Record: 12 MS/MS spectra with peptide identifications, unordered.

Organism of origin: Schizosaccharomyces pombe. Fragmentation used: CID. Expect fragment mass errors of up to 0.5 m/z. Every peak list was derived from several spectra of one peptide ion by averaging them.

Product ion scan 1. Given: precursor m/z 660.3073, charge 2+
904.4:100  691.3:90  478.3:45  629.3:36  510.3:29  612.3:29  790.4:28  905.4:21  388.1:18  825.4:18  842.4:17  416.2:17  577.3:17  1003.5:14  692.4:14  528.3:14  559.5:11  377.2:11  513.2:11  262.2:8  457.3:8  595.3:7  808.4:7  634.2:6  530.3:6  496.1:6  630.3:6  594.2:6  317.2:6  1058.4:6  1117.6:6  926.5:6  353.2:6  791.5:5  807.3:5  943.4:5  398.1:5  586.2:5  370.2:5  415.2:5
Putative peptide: SDNVNVNVTDDK, firm, 99%
Peak assignments:
262.2	y2
377.2	y3
478.3	y4
577.3	y5
691.3	y6
790.4	y7
904.4	y8
1003.5	y9
1117.6	y10
559.5	y10++
317.2	b3
416.2	b4
530.3	b5
629.3	b6
842.4	b8
943.4	b9
1058.4	b10
398.1	b4-H2O
513.2	b5-NH3
612.3	b6-NH3
825.4	b8-NH3
926.5	b9-NH3
388.1	a4
630.3	b6 iso1
692.4	y6 iso1
791.5	y7 iso1
905.4	y8 iso1

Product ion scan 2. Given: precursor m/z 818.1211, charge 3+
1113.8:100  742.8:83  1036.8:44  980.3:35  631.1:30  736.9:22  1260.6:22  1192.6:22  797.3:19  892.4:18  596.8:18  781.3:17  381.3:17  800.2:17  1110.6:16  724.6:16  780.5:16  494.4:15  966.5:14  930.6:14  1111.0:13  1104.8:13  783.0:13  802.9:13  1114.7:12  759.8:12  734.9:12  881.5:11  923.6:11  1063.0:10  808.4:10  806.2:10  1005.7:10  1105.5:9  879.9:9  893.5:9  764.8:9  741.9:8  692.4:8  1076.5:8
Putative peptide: LLPNDEFHLLPSAIAEVVLFSK, firm, 99%
Peak assignments:
381.3	y3
494.4	y4
692.4	y6
892.4	y8
1005.7	y9
1076.5	y10
1260.6	y12
631.1	y12++
1113.8	y20++
742.8	y20+++
966.5	b8
1192.6	b10
596.8	b10++
724.6	b13++
781.3	b14++
930.6	b17++
980.3	b18++
1036.8	b19++
1110.6	b20++
1104.8	y20-H2O++
893.5	y8 iso1

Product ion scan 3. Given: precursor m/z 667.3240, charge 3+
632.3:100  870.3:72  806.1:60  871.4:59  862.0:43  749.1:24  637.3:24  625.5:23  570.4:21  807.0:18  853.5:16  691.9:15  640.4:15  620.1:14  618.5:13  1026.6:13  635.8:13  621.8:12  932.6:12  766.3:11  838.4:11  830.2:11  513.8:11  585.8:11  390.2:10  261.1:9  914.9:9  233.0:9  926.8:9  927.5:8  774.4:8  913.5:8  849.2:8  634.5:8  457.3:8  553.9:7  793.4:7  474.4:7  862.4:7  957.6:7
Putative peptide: M[Oxidation]LENNGSVILM[Oxidation]EPDHLR, firm, 99%
Peak assignments:
637.3	y5
766.3	y6
457.3	y7++
1026.6	y8
513.8	y8++
570.4	y9++
620.1	y10++
691.9	y12++
749.1	y13++
806.1	y14++
870.3	y15++
926.8	y16++
261.1	b2
390.2	b3
957.6	b9-NH3

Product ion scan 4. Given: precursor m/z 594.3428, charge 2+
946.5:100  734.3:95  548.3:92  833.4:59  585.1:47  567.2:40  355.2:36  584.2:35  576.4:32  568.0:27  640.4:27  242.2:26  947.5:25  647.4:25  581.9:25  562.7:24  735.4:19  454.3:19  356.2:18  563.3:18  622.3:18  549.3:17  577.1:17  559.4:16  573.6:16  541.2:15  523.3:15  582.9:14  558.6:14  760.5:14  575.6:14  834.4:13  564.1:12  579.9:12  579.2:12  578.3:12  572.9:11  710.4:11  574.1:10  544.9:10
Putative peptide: IQLVSVPEFR, firm, 99%
Peak assignments:
548.3	y4
647.4	y5
734.3	y6
833.4	y7
946.5	y8
242.2	b2
355.2	b3
454.3	b4
541.2	b5
640.4	b6
523.3	b5-H2O
622.3	b6-H2O
585.1	prec-H2O++
549.3	y4 iso1
735.4	y6 iso1
834.4	y7 iso1
947.5	y8 iso1

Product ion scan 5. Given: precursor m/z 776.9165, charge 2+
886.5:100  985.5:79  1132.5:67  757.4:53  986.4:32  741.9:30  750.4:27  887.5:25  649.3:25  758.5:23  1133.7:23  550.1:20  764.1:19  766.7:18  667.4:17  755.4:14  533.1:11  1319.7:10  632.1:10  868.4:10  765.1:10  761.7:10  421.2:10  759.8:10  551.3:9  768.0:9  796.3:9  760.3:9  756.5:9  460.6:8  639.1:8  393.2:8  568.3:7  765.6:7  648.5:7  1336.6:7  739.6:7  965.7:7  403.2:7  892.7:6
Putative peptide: SEGFFVEPTVLLSK, firm, 99%
Peak assignments:
757.4	y7
886.5	y8
985.5	y9
1132.5	y10
1336.6	y12
421.2	b4
568.3	b5
667.4	b6
796.3	b7
1319.7	b12
739.6	y7-H2O
868.4	y8-H2O
403.2	b4-H2O
550.1	b5-H2O
649.3	b6-H2O
393.2	a4
768.0	prec-H2O++
758.5	y7 iso1
887.5	y8 iso1
986.4	y9 iso1
1133.7	y10 iso1

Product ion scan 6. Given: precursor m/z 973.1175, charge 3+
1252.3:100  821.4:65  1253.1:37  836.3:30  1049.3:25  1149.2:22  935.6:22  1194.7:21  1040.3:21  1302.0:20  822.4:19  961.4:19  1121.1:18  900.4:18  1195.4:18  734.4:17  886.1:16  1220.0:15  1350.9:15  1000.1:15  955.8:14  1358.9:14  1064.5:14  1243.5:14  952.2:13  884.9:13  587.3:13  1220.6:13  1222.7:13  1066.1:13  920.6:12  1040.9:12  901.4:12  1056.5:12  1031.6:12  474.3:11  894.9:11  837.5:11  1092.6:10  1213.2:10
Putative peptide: SNNVDM[Oxidation]LEEVVHQQEGDGVSFINNAR, firm, 99%
Peak assignments:
474.3	y4
587.3	y5
734.4	y6
821.4	y7
920.6	y8
836.3	y15++
886.1	y16++
935.6	y17++
1000.1	y18++
1064.5	y19++
1121.1	y20++
1194.7	y21++
1252.3	y22++
1302.0	y23++
1358.9	y24++
884.9	b15++
1049.3	b19++
1222.7	b22++
1092.6	y10 or b20++
822.4	y7 iso1

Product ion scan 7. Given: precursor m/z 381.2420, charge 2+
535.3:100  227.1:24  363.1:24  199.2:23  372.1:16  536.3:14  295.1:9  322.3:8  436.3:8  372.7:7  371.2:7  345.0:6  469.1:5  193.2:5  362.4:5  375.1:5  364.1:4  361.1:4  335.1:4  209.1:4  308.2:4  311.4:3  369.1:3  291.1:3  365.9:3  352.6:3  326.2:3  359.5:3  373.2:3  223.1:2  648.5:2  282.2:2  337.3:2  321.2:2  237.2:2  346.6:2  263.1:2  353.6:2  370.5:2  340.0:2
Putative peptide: LLVTTSK, good, 95%
Peak assignments:
335.1	y3
436.3	y4
535.3	y5
648.5	y6
227.1	b2
326.2	b3
209.1	b2-H2O
308.2	b3-H2O
199.2	a2
372.1	prec-H2O++
536.3	y5 iso1

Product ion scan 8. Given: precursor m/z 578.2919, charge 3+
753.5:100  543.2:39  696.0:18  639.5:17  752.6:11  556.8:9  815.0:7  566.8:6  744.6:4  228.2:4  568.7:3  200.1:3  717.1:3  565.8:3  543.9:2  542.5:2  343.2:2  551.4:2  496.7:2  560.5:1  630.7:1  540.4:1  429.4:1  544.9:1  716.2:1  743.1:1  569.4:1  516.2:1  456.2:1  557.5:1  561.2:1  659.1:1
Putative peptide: NLDIERPSYENLNR, good, 90%
Peak assignments:
639.5	y10++
696.0	y11++
753.5	y12++
228.2	b2
565.8	y9-H2O++
744.6	y12-H2O++
200.1	a2

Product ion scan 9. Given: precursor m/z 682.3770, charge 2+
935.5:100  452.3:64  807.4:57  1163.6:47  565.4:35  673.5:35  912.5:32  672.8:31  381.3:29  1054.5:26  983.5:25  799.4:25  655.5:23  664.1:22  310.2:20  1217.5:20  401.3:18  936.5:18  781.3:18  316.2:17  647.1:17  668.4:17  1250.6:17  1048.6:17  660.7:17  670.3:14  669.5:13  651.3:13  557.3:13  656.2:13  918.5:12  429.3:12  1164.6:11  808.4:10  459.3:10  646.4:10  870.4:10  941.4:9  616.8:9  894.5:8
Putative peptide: ISDIQELLAAYK, firm, 99%
Peak assignments:
310.2	y2
381.3	y3
452.3	y4
565.4	y5
807.4	y7
935.5	y8
1048.6	y9
1163.6	y10
1250.6	y11
316.2	b3
429.3	b4
557.3	b5
799.4	b7
912.5	b8
983.5	b9
1054.5	b10
1217.5	b11
918.5	y8-NH3
668.4	b6-H2O
781.3	b7-H2O
894.5	b8-H2O
401.3	a4
673.5	prec-H2O++
808.4	y7 iso1
936.5	y8 iso1
1164.6	y10 iso1

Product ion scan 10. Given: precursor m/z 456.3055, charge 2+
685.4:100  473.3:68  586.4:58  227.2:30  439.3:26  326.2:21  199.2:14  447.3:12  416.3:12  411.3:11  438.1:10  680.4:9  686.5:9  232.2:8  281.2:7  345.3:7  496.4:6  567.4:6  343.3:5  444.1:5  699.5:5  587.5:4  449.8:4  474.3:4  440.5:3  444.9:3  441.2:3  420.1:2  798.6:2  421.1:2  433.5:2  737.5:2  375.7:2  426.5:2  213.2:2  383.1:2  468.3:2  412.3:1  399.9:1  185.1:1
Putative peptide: ILVIGALGR, firm, 99%
Peak assignments:
232.2	y2
345.3	y3
416.3	y4
473.3	y5
586.4	y6
685.4	y7
343.3	y7++
798.6	y8
227.2	b2
326.2	b3
439.3	b4
496.4	b5
567.4	b6
680.4	b7
737.5	b8
199.2	a2
411.3	a4
447.3	prec-H2O++
474.3	y5 iso1
587.5	y6 iso1
686.5	y7 iso1

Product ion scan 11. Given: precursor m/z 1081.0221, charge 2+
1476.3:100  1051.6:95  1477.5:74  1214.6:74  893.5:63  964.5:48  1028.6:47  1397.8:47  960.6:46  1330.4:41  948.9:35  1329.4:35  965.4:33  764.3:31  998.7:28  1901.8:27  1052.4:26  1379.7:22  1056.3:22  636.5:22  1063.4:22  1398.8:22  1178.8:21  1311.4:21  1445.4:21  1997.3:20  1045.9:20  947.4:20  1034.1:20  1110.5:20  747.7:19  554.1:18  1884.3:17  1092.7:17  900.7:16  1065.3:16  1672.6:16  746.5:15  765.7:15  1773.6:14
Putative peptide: LLSEEIFDYSAEQM[Oxidation]TQLK, firm, 99%
Peak assignments:
636.5	y5
764.3	y6
893.5	y7
964.5	y8
1051.6	y9
1214.6	y10
1329.4	y11
947.4	b8
1110.5	b9
1397.8	b12
1672.6	b14
1773.6	b15
1901.8	b16
746.5	y6-H2O
554.1	b5-H2O
1092.7	b9-H2O
1379.7	b12-H2O
965.4	y8 iso1
1052.4	y9 iso1
1398.8	b12 iso1

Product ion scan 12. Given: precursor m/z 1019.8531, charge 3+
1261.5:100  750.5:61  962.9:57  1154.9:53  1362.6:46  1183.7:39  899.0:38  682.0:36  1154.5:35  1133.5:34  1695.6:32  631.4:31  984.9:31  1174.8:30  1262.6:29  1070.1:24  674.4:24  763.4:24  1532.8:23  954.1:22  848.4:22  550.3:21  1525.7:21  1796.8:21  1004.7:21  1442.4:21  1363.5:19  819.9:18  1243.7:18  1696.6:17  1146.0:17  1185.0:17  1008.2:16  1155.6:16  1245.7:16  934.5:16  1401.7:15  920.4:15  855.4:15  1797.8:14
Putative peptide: SGYIATVGGLITGASAIYTPEDGISLDM[Oxidation]LR, good, 90%
Peak assignments:
550.3	y4
750.5	y6
920.4	y8
1261.5	y11
1362.6	y12
682.0	y12++
1525.7	y13
763.4	y13++
819.9	y14++
855.4	y15++
934.5	y17++
962.9	y18++
1070.1	y20++
1183.7	y23++
1133.5	b12
1532.8	b17
1695.6	b18
848.4	b18++
1154.5	b24++
1442.4	b29++
954.1	y18-H2O++
1401.7	b16-H2O
1245.7	b26-H2O++
631.4	y11++ or b14++
899.0	y16++ or b19++
1796.8	y16 or b19
1262.6	y11 iso1
1363.5	y12 iso1
1696.6	b18 iso1